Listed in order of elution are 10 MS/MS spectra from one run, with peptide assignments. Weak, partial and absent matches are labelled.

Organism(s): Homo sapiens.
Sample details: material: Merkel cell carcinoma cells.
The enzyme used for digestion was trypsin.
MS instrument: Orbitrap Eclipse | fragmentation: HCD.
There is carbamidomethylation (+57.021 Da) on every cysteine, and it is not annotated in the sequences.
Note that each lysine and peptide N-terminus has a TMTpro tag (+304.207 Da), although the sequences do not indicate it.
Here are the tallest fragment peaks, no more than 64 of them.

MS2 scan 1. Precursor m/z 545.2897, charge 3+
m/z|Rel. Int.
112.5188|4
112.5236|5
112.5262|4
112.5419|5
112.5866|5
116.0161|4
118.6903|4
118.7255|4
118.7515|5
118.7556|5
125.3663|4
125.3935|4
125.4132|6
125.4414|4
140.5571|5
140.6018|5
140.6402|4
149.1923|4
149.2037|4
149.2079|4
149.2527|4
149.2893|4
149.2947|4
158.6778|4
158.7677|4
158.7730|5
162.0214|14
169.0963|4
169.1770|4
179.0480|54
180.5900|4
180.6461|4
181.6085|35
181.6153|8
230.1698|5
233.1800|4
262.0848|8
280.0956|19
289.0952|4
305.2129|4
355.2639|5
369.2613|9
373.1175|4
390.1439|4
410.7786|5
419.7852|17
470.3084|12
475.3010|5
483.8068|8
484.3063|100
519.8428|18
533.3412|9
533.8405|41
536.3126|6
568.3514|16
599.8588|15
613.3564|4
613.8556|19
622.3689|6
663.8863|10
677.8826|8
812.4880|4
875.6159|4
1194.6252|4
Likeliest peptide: KTEVCQTC
Probability correct: 99%
Calculated mass: 1632.8461 Da
Organism: Homo sapiens
Fragment annotation: y1 = 179.05, y2-H2O = 262.08, y2 = 280.10, int. CQ = 289.10, tag ion = 305.21, b1^2 = 369.26, y3-H2O = 390.14, b2-H2O^2 = 410.78, b2^2 = 419.79, b3-H2O^2 = 475.30, b3^2 = 484.31, b4^2 = 533.84, b5^2 = 613.86, b6^2 = 677.88

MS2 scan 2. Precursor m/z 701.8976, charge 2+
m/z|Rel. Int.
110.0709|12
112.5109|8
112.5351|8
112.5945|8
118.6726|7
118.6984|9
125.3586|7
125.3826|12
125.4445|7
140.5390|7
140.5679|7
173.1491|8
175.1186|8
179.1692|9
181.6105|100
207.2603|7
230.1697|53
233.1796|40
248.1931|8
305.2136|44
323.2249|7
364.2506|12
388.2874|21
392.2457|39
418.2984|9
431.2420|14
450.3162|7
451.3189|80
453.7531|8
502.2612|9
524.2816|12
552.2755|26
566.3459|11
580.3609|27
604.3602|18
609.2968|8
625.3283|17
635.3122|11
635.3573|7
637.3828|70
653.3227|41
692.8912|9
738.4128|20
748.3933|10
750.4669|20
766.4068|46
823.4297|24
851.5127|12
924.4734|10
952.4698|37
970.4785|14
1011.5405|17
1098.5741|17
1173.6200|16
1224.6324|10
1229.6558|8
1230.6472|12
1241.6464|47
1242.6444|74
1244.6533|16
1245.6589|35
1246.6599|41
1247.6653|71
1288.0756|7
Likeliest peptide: SCTLGEK
Probability correct: 99%
Calculated mass: 1401.7783 Da
Organism: Homo sapiens
Fragment annotation: tag ion = 305.21, a1 = 364.25, b1 = 392.25, y1 = 451.32, a2 = 524.28, b2 = 552.28, y2 = 580.36, a3 = 625.33, b3-H2O = 635.31, y3 = 637.38, b3 = 653.32, precursor-H2O^2 = 692.89, a4 = 738.41, b4-H2O = 748.39, y4 = 750.47, b4 = 766.41, b5 = 823.43, y5 = 851.51, a6 = 924.47, b6 = 952.47, y6 = 1011.54

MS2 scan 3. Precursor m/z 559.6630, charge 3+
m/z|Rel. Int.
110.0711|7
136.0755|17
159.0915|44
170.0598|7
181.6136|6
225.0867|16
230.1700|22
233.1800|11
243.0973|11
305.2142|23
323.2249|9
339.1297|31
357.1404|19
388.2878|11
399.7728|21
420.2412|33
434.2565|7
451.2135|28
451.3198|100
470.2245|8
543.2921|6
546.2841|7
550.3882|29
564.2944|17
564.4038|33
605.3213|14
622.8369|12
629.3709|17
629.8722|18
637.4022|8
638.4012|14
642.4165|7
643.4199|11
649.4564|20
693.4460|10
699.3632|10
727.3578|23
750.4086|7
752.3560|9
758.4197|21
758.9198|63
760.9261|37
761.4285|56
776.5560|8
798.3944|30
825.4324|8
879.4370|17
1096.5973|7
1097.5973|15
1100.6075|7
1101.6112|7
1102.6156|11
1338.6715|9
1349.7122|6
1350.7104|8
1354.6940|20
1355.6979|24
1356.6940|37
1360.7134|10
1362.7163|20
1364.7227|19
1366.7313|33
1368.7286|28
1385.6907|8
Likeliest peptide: DVSSADLVIK, carrying a sodium ion in place of a proton (+21.982 Da) at an undetermined site
Probability correct: 30%
Close rivals: anything else, probability 70%
Fragment annotation: tag ion = 305.21, b1 = 420.24, y1 = 451.32, y2 = 564.40, y9^2 = 629.37, y9^2 13C = 629.87, y4 = 776.56

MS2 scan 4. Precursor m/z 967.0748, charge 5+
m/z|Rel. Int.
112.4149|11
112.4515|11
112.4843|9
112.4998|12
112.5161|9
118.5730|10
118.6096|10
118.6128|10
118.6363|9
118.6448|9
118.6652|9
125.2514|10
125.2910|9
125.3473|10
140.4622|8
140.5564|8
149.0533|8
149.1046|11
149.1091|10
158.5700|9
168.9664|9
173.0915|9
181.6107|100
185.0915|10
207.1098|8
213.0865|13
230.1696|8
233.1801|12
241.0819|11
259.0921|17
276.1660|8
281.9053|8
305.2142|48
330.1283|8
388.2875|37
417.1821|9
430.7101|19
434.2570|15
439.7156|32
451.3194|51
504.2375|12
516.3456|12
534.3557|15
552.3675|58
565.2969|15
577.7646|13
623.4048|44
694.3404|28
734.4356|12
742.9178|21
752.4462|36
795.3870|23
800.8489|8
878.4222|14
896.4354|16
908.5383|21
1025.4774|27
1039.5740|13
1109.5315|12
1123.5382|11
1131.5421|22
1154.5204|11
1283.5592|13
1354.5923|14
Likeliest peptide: EMETTEEEANMETKPTGAQATDTETTGVEAMGVEATK at M+1
Probability correct: 90%
Calculated mass: 4829.3238 Da
Organism: Homo sapiens
Fragment annotation: int. AT = 173.09, int. EE-H2O = 241.08, int. EE = 259.09, tag ion = 305.21, int. EEA = 330.13, int. MGVE = 417.18, b1 = 434.26, y1 = 451.32, y2-H2O = 534.36, y2 = 552.37, b2 = 565.30, y3 = 623.40, b3 = 694.34, y4-H2O = 734.44, y4 = 752.45, b4 = 795.39, b5-H2O = 878.42, b5 = 896.44, y6 = 908.54, b6 = 1025.48, y7 = 1039.57, b14^2 = 1131.54, b7 = 1154.52, b8 = 1283.56, b9 = 1354.59

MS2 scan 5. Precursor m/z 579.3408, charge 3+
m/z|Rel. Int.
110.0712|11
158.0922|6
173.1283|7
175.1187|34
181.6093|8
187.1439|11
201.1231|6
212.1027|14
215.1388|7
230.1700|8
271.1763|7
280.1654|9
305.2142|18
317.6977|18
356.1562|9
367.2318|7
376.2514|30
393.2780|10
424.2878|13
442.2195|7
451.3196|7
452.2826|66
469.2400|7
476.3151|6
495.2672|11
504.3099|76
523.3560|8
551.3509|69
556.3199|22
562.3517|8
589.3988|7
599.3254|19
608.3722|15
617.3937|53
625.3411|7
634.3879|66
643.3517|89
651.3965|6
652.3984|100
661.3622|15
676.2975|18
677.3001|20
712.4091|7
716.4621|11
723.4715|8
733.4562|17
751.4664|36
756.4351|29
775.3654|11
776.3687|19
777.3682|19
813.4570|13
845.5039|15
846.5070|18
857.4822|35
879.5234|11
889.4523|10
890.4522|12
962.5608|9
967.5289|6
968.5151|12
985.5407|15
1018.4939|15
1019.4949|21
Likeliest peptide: FVTVQTISGT[Dehydrated]GALR
Probability correct: 80%
Close rivals: anything else, probability 20%
Fragment annotation: y1-NH3 = 158.09, int. VT-CO = 173.13, y1 = 175.12, int. TI-CO = 187.14, int. VT = 201.12, int. T[Dehydrated]GA = 212.10, int. TI = 215.14, y2-NH3 = 271.18, tag ion = 305.21, a1 = 424.29, b1 = 452.28, a2 = 523.36, b2 = 551.35, y6 = 556.32, y7-H2O = 625.34, b3-H2O = 634.39, y7 = 643.35, b3 = 652.40, a4 = 723.47, b4-H2O = 733.46, b4 = 751.47, y8 = 756.44, y9 = 857.48, b5 = 879.52, b6-H2O = 962.56, y10-H2O = 967.53, y10-NH3 = 968.52, y10 = 985.54

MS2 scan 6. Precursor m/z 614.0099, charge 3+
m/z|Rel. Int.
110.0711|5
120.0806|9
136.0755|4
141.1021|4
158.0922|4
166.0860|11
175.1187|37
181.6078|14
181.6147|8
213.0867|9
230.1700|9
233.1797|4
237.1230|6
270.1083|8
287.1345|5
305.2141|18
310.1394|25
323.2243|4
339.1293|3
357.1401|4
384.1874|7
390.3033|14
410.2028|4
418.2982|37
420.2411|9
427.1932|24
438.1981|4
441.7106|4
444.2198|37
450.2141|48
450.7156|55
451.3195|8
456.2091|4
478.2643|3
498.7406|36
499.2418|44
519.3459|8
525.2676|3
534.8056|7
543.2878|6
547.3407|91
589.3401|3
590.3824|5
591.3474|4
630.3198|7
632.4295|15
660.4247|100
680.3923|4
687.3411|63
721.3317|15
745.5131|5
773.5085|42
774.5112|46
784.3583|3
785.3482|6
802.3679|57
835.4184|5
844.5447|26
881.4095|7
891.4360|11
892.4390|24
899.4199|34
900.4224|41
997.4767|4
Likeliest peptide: IEILAPPN[Deamidated]GSVPGDR
Probability correct: 99%
Calculated mass: 1839.0063 Da
Organism: Homo sapiens
Fragment annotation: y1-NH3 = 158.09, y1 = 175.12, int. PN[Deamidated] = 213.09, int. PN[Deamidated]G = 270.11, tag ion = 305.21, int. PPN[Deamidated] = 310.14, int. PN[Deamidated]GS = 357.14, a1 = 390.30, b1 = 418.30, y4-NH3 = 427.19, y4 = 444.22, y9^2 = 450.21, int. PN[Deamidated]GSV = 456.21, y10^2 = 498.74, y10^2 13C = 499.24, a2 = 519.35, y5 = 543.29, b2 = 547.34, y6 = 630.32, a3 = 632.43, b3 = 660.42, y7 = 687.34, a4 = 745.51, b4 = 773.51, y8-H2O = 784.36, y8-NH3 = 785.35, y8 = 802.37, b5 = 844.54, y9-H2O = 881.41, y9 = 899.42

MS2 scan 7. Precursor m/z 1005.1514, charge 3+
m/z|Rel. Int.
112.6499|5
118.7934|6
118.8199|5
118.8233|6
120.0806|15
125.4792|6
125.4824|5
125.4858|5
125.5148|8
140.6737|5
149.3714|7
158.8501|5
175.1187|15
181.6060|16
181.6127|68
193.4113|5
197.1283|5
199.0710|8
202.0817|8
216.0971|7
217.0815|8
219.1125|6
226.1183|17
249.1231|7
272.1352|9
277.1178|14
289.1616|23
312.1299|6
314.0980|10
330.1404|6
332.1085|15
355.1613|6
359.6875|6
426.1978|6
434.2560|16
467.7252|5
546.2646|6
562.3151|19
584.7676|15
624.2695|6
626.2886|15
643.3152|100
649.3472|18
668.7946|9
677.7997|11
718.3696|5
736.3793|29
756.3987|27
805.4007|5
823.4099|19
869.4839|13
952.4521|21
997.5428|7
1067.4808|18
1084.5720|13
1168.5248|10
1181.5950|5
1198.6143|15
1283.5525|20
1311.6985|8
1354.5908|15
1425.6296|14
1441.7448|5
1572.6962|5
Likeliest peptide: EQSSSEDTDAAFELNSQLLPQENR at M+1
Probability correct: 99%
Calculated mass: 3011.4281 Da
Organism: Homo sapiens
Fragment annotation: imm(F) = 120.08, y1 = 175.12, int. SE-H2O = 199.07, int. NS = 202.08, int. QS = 216.10, int. SE = 217.08, int. AF = 219.11, int. PQ = 226.12, int. FE-CO = 249.12, y2-NH3 = 272.14, int. FE = 277.12, y2 = 289.16, int. NSQ-H2O = 312.13, int. SED-H2O = 314.10, int. NSQ = 330.14, int. SED = 332.11, int. PQE = 355.16, b1 = 434.26, y4 = 546.26, b2 = 562.32, y5-NH3 = 626.29, y5 = 643.32, b3 = 649.35, b4-H2O = 718.37, b4 = 736.38, y6 = 756.40, b5-H2O = 805.40, b5 = 823.41, y7 = 869.48, b6 = 952.45, y8 = 997.54, b7 = 1067.48, y9 = 1084.57, b8 = 1168.52, y10-NH3 = 1181.60, y10 = 1198.61, b9 = 1283.55, y11 = 1311.70, b10 = 1354.59, b11 = 1425.63, b12 = 1572.70

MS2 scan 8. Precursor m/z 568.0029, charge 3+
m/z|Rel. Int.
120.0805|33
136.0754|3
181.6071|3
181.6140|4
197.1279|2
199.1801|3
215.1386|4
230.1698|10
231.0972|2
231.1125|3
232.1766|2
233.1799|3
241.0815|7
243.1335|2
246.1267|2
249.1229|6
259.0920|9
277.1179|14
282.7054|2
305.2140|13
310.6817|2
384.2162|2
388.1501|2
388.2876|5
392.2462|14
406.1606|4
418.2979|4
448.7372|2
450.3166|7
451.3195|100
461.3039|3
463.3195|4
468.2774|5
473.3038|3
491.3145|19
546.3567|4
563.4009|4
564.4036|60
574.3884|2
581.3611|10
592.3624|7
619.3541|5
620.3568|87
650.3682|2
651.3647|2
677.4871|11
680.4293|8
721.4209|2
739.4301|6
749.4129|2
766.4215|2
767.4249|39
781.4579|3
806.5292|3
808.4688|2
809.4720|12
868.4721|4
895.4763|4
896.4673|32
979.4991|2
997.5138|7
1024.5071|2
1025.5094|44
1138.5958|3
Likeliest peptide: SVEFEELLK
Probability correct: 99%
Calculated mass: 1700.9846 Da
Organism: Homo sapiens
Fragment annotation: imm(F) = 120.08, int. EL-CO = 215.14, int. EE-CO = 231.10, int. EE-H2O = 241.08, int. EL = 243.13, int. EF-CO = 249.12, int. EE = 259.09, int. EF = 277.12, y2^2 = 282.71, tag ion = 305.21, int. EFE-H2O = 388.15, b1 = 392.25, int. EFE = 406.16, y1 = 451.32, a2 = 463.32, b2-H2O = 473.30, b2 = 491.31, y2 = 564.40, a3 = 592.36, b3 = 620.36, y3 = 677.49, a4 = 739.43, b4-H2O = 749.41, b4 = 767.42, y4 = 806.53, a5 = 868.47, b5 = 896.47, a6 = 997.51, b6 = 1025.51, b7 = 1138.60

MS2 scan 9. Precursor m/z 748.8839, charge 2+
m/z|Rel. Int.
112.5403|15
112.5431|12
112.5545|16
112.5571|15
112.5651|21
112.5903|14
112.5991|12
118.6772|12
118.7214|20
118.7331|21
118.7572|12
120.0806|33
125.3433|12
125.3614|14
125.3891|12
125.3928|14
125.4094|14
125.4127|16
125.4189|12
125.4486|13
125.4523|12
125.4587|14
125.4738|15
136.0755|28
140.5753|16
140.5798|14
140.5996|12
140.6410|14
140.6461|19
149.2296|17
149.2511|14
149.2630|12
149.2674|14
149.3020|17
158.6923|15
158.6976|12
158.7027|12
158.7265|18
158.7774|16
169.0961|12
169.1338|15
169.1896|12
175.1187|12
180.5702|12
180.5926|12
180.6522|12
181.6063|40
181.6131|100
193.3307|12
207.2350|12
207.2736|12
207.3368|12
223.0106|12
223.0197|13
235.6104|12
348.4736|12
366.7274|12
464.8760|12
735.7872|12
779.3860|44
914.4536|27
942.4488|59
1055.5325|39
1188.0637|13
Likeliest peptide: NSESGYILFY
Probability correct: 25%
Close rivals: anything else, probability 75%
Fragment annotation: imm(F) = 120.08, imm(Y) = 136.08, b5 = 779.39, a6 = 914.45, b6 = 942.45, b7 = 1055.53

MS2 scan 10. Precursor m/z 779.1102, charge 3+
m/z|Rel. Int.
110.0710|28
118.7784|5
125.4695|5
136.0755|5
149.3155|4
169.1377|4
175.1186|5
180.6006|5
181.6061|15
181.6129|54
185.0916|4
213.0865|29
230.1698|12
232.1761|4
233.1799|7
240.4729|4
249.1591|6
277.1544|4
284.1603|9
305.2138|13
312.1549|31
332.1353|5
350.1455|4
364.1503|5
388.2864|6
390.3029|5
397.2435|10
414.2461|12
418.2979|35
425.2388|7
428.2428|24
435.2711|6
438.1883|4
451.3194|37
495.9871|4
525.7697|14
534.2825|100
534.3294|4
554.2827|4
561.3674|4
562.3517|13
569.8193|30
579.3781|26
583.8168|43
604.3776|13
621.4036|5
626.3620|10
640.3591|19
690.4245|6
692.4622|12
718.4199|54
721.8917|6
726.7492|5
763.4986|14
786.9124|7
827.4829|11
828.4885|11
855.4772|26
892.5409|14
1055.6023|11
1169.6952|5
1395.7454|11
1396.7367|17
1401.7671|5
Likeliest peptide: IWNHPDVLYEALQK at M+1
Probability correct: 99%
Calculated mass: 2333.3029 Da
Organism: Homo sapiens
Fragment annotation: imm(H) = 110.07, imm(Y) = 136.08, int. PD-CO = 185.09, int. PD = 213.09, int. LY-CO = 249.16, int. LY = 277.15, tag ion = 305.21, int. PDV = 312.15, int. HPD = 350.15, int. YEA = 364.15, a1 = 390.30, b1 = 418.30, int. PDVL = 425.24, b4^2 = 428.24, int. WNH = 438.19, y1 = 451.32, b6-NH3^2 = 525.77, b6^2 = 534.28, y2-H2O = 561.37, y2-NH3 = 562.35, y2 = 579.38, b7^2 = 583.82, b2 = 604.38, b8^2 = 640.36, a3 = 690.42, y3 = 692.46, b3 = 718.42, b9^2 = 721.89, y4 = 763.50, a4 = 827.48, a4 13C = 828.49, b4 = 855.48, y5 = 892.54, y6 = 1055.60